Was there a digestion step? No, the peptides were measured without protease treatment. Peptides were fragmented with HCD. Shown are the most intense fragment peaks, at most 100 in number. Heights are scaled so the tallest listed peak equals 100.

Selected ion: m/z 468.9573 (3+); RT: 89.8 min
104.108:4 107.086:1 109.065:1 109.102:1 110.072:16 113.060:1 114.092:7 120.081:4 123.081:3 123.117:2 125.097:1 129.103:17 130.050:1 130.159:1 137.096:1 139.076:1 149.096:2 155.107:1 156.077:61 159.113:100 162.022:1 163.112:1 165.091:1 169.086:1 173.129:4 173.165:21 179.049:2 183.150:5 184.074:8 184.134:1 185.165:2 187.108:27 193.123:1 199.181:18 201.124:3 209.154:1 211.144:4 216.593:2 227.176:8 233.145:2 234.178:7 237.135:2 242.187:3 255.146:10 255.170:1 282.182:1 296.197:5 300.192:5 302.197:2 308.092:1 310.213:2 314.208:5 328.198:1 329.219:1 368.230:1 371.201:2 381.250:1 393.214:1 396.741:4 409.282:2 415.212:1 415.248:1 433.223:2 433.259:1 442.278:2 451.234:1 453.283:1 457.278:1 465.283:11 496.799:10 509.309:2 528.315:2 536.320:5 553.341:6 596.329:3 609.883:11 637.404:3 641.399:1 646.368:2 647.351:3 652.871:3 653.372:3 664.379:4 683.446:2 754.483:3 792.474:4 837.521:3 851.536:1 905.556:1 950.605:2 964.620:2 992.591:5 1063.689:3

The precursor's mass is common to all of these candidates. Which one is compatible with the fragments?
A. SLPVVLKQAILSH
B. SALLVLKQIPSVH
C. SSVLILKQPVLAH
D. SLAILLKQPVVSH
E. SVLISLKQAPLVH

SVLISLKQAPLVH, labeled E. Matches among the b and y ions: 2 for A, 3 for B, 7 for C, 4 for D and 17 for E.

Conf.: 99%
Labelled peaks:
y1 156.077
y2 255.146
y3 368.230
y4 465.283
y4^2+ 233.145
y5 536.320
y6 664.379
y7 792.474
y7^2+ 396.741
y8 905.556
y8^2+ 453.283
y9 992.591
y9^2+ 496.799
y10^2+ 553.341
y11^2+ 609.883
b2 187.108
b3 300.192
y2-H2O 237.135
y6-NH3 647.351
b3-H2O 282.182
b8-H2O 851.536
a2 159.113
int. IS-CO 173.129
int. PL-CO 183.150
int. LI-CO 199.181
int. IS 201.124
int. PL 211.144
int. LI 227.176
int. LK 242.187
int. LIS-H2O 296.197
int. PLV 310.213
int. LIS 314.208
int. KQA 328.198
int. SLK 329.219
int. APLV 381.250
int. SLKQ 457.278
imm H 110.072